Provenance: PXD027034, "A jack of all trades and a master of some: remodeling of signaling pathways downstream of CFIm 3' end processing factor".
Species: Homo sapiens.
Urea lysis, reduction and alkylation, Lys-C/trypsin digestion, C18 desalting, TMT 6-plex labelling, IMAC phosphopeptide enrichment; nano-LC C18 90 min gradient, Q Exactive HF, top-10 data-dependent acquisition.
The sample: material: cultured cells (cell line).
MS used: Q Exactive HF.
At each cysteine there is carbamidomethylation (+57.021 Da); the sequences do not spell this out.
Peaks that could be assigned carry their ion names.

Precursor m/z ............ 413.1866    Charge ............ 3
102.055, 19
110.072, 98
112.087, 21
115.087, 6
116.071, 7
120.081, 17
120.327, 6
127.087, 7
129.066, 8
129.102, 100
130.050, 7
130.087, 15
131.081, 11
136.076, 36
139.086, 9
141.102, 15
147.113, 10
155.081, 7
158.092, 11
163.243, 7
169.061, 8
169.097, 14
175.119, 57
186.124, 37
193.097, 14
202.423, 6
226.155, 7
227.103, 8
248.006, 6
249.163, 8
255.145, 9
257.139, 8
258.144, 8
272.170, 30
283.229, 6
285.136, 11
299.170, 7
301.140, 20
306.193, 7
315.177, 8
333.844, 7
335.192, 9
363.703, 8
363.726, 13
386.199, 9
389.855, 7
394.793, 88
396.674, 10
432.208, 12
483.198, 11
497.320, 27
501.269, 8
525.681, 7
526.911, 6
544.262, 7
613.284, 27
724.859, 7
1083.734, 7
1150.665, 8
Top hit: unidentified